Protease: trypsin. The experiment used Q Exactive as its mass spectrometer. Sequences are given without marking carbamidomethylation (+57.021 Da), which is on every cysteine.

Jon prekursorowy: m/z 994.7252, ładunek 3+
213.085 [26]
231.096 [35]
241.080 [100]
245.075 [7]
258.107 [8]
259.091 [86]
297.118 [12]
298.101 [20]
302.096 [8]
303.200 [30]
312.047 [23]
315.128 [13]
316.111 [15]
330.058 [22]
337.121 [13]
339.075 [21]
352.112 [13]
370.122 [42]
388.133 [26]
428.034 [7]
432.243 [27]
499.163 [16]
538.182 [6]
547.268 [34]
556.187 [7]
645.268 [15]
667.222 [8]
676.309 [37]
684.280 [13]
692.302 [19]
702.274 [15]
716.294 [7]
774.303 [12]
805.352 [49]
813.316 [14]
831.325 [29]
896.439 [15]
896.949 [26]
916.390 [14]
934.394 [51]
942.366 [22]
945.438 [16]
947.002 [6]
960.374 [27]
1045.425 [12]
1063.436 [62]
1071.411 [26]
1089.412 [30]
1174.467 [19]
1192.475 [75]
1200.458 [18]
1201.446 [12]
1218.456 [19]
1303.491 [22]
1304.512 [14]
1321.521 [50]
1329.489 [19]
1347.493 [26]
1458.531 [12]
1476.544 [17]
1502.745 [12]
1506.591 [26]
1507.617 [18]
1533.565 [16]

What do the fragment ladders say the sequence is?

The precursor at m/z 994.7252 with charge 3+ has a neutral mass of 2981.154 Da.

y ladder from the C-terminus, baseline water + proton = 19.018:
y? 303.200: +284.182 = a gap that fits K + R (order open)
y? 432.243: +129.043 = E
y? 547.268: +115.025 = D
y? 676.309: +129.041 = E
y? 805.352: +129.043 = E
y? 934.394: +129.042 = E
y? 1063.436: +129.042 = E
y? 1192.475: +129.039 = E
y? 1321.521: +129.046 = E
y? 1506.591: +185.070 = a gap that fits A + N, or G + Q (order open)
What is left from the last y ion to MH+: 1475.57 = a stretch that the mass alone does not identify

Reading the b ions from the N-terminus, with a proton (1.007) as the start:
b2 259.091: +258.084 = a gap consistent with E + E
b3 388.133: +129.042 = E
b? 831.325: +443.192 = a stretch that the mass alone does not identify
b? 960.374: +129.049 = E
b? 1089.412: +129.038 = E
b? 1218.456: +129.044 = E
b? 1347.493: +129.037 = E
b? 1476.544: +129.051 = E
b? 1533.565: +57.021 = G

Between the cleavages of b 1533.565 and y 1321.521, by the precursor mass: 128.08 = Q

From these steps alone: <258.084>E<443.192>EEEEEGQEEEEEEDE<284.182>.

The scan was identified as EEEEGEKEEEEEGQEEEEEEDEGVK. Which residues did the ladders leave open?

258.084 Da is EE, whose residues add up to 258.085.
443.192 Da is EGEK, whose residues add up to 443.202.
284.182 Da is GVK, whose residues add up to 284.185.
Calculated mass 2981.143 Da; observed 2981.154 Da.

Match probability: 0.98
Marked peaks:
303.200  y3
432.243  y4
547.268  y5
676.309  y6
805.352  y7
934.394  y8
1063.436  y9
1192.475  y10
1321.521  y11
1506.591  y13
259.091  b2
388.133  b3
831.325  b7
960.374  b8
1089.412  b9
1218.456  b10
1347.493  b11
1476.544  b12
1533.565  b13
916.390  y8-H2O
1045.425  y9-H2O
1174.467  y10-H2O
716.294  y12-H2O^2
241.080  b2-H2O
370.122  b3-H2O
499.163  b4-H2O
556.187  b5-H2O
813.316  b7-H2O
942.366  b8-H2O
1071.411  b9-H2O
1329.489  b11-H2O
1458.531  b12-H2O
231.096  a2
245.075  internal-ED
258.107  internal-QE
297.118  internal-EGQ-H2O
298.101  internal-EEG-H2O
302.096  internal-DEG
315.128  internal-EGQ
316.111  internal-EEG